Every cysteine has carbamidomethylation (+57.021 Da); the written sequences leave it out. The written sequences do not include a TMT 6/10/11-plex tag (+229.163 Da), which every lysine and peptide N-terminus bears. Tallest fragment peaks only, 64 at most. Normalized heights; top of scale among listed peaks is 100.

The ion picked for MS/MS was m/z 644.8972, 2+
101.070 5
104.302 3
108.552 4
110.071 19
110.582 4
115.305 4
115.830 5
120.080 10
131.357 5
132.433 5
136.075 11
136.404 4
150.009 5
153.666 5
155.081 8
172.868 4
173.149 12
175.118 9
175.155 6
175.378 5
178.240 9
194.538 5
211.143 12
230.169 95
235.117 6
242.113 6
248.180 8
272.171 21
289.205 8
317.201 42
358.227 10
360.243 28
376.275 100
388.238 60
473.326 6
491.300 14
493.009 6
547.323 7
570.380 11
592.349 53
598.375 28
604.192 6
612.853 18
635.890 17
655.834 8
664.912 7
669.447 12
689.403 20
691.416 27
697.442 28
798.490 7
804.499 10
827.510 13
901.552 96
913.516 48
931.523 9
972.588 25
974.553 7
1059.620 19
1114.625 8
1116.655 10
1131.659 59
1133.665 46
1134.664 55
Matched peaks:
- y1, 376.28
- y2, 491.30
- y3, 592.35
- y4, 691.42
- y5, 804.50
- y6, 901.55
- y7, 972.59
- b1, 317.20
- b2, 388.24
- b4, 598.38
- b5, 697.44
- b6, 798.49
- b7, 913.52
- a1, 289.21
- a2, 360.24
- a4, 570.38
- a5, 669.45
- precursor-18^2, 635.89
- int PL, 211.14
- tag ion, 230.17
Suggested sequence: SAPLVTDK
Confidence: 0.99
Modified residues: only the fixed ones; Monoisotopic mass: 1287.7804 Da; Precursor error: -0.4 ppm; Matched intensity: 59%; Backbone bonds with an ion: 7 of 7; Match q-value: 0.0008; Order not shown by the fragments: none

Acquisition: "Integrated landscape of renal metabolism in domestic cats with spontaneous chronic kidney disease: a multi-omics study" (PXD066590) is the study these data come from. The origin of the sample is Felis catus. Recorded for this sample: material: kidney cortex. Digested with trypsin. Tandem mass spectra were obtained on Orbitrap Fusion Lumos.